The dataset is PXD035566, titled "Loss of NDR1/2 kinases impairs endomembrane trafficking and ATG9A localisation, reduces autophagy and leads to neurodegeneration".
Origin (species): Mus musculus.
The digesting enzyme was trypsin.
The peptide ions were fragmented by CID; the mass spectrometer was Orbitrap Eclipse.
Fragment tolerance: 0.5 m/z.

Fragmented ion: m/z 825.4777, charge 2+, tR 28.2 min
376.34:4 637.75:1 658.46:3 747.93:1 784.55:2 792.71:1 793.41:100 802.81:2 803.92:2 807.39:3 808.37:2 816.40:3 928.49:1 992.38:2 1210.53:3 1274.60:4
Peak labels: y_1 +K[TMT6plex] 376.34; y_6 992.38; b_2 +[TMT6plex]-AK[TMT6plex] 658.46; b_7 1274.60; parent-H2O 2+ 816.40
Potential peptides:
* [TMT6plex]-AK[TMT6plex]PEM[Oxidation]QDK[TMT6plex] (confidence 90%)
Theoretical neutral mass: 1648.9427 Da
Precursor mass error: -1.1 ppm
Matched intensity: 12%
Backbone bonds with an ion: 2 of 7
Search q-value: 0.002
From protein: Intersectin-1 (Itsn1, Q9Z0R4)
Position in protein: 695-702
Observed mass: 1648.941 Da